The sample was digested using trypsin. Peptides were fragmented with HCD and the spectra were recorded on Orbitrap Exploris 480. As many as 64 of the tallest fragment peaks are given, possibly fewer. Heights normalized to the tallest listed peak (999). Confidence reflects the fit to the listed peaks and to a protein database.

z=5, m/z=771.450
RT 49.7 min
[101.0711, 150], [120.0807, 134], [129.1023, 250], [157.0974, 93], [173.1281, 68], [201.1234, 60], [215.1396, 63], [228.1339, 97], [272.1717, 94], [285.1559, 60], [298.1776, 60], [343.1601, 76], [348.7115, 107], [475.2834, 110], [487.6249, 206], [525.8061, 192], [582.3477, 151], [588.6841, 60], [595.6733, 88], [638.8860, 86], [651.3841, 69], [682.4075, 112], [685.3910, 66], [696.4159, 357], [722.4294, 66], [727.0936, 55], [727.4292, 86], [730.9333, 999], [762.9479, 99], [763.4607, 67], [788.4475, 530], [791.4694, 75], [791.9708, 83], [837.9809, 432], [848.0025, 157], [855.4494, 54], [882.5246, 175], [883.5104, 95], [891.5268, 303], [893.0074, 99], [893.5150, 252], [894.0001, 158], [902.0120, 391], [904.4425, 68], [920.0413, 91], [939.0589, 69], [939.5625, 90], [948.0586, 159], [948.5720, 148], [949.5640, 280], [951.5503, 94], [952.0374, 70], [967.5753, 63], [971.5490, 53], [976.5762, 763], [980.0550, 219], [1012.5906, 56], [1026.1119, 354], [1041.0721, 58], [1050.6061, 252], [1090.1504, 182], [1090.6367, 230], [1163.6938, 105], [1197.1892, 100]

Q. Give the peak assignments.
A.
101.0711,imm. Q
129.1023,GV-CO internal
157.0974,GV internal
173.1281,SL-CO internal
201.1234,SL internal
215.1396,LT internal
228.1339,LN internal
272.1717,y2
285.1559,GVQ internal
298.1776,PSL internal
343.1601,QVD internal
348.7115,y6++
475.2834,y9++
487.6249,y14+++
525.8061,y10++
582.3477,y11++
638.8860,y12++
651.3841,b18+++
682.4075,y13++
685.3910,b6
696.4159,y6
727.0936,b20+++
727.4292,b20+++ M+1
730.9333,y14++
762.9479,b13++
788.4475,y15++
791.4694,b14++
791.9708,b14++ M+1
837.9809,y16++
848.0025,b15++
882.5246,b16-H2O++
891.5268,b16++
893.0074,y17-H2O++
902.0120,y17++
939.0589,b17-H2O++
939.5625,b17-NH3++
948.0586,b17++
949.5640,y9
951.5503,y18++
967.5753,b18-H2O++
971.5490,y19-NH3++
976.5762,b18++
980.0550,y19++
1026.1119,b19++
1050.6061,y10
1090.1504,b20++
1163.6938,y11
1197.1892,b22++

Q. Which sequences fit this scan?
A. KSLNEIKDKLLELGLSLGVQVDPSLLTGPVPQAKPR
Certainty: firm

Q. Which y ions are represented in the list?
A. y2, y6, y9, y10, y11, y12, y13, y14, y15, y16, y17, y18 and y19.

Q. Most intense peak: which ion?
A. Assignment for m/z 730.9333: y14++, i.e. the last 14 residues (PSLLTGPVPQAKPR), charge 2+.